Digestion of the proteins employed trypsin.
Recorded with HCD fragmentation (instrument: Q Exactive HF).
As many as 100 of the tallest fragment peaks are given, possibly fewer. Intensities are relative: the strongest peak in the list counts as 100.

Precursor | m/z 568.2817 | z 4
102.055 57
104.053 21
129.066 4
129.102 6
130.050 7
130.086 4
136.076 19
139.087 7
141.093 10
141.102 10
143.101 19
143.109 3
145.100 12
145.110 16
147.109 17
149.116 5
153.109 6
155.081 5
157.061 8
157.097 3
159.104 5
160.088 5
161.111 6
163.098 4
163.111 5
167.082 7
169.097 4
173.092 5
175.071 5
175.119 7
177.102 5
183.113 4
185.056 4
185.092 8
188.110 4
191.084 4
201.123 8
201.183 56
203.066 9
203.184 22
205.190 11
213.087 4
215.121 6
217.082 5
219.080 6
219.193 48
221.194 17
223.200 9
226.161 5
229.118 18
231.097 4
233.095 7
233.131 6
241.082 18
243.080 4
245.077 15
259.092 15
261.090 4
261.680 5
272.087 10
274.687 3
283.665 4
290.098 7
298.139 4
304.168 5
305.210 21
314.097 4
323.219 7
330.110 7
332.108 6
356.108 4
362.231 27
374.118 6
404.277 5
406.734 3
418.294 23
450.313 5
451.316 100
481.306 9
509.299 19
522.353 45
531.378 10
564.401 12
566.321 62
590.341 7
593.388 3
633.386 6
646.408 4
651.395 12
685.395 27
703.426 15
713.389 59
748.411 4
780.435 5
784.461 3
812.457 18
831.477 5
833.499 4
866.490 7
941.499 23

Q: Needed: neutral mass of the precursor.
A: 2269.098 Da, obtained as 4 × (m/z − 1.00728).

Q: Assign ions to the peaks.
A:
imm(E): 102.055
imm(M): 104.053
y1²⁺: 226.161
y2²⁺: 261.680
SSD-H2O internal: 272.087
SSD internal: 290.098
cleaved tag: 305.210
SDE-H2O internal: 314.097
SDE internal: 332.108
DEE-H2O internal: 356.108
b1: 362.231
DEE internal: 374.118
y1: 451.316
a2: 481.306
b2: 509.299
y2: 522.353
b3: 566.321
y3-H2O: 633.386
y3: 651.395
a4: 685.395
b4: 713.389
y4: 780.435
a5: 784.461
b5: 812.457
b6: 941.499

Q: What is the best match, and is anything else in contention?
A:
1) [iTRAQ8plex]-GFGFVEMSSDEEEAK[iTRAQ8plex] [very high]

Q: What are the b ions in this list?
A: b1, b2, b3, b4, b5 and b6.

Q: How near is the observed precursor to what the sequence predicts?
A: The theoretical value, m/z 568.2831, yields a relative error of -2.5 ppm.